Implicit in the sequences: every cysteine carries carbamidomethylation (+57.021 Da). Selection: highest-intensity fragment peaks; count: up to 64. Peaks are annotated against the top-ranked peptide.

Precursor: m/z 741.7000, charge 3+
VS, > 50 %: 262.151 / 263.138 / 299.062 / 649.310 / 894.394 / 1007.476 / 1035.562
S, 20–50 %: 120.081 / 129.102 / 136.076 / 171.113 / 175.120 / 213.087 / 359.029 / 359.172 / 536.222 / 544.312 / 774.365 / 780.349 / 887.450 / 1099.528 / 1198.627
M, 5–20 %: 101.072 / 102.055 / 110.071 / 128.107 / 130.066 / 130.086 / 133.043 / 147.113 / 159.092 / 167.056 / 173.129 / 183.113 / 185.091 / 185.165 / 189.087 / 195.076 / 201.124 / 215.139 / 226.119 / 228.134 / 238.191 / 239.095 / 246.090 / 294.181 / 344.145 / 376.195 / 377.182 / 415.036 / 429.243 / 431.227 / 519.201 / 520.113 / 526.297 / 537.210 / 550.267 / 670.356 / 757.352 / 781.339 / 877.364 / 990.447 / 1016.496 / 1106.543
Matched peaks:
| m/z | ion |
|---|---|
| 262.151 | y(2) |
| 894.394 | y(7) |
| 649.310 | y(5) |
| 1007.476 | y(8) |
| 536.222 | y(4) |
| 780.349 | y(6) |
| 774.365 | b(7) |
| 175.120 | y(1) |
| 544.312 | b(5) |
| 1099.528 | b(10)-H2O |
| 359.172 | y(3)-NH3 |
| 887.450 | b(8) |
| 228.134 | internal-IN |
| 201.124 | internal-TV |
| 173.129 | internal-TV-CO |
| 550.267 | b(10)-H2O(2+) |
| 877.364 | y(7)-NH3 |
| 431.227 | b(4) |
| 102.055 | immonium E |
| 376.195 | y(3) |
| 189.087 | b(2) |
| 519.201 | y(4)-NH3 |
| 990.447 | y(8)-NH3 |
| 1016.496 | b(9) |
| 133.043 | immonium C(cam) |
| 183.113 | internal-TV-H2O |
| 344.145 | internal-IDD |
| 1106.543 | y(9) |
| 246.090 | internal-NM |
| 526.297 | b(5)-H2O |
Hits: {"TSNKIDDIETVINMLCNSR": "very high, 99%"}
Chemical formula: C90H155N27O34S2 | Matched intensity: 52% | Protein: Sperm equatorial segment protein 1 (SPESP1, Q6UW49) | Position in protein: 289-307 | Protein's organism: Homo sapiens | Measured neutral mass: 2222.078 Da

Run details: The sample originates from Homo sapiens. The sample: material: ejaculated spermatozoa. Digestion of the proteins employed trypsin. Fragmentation was done with HCD.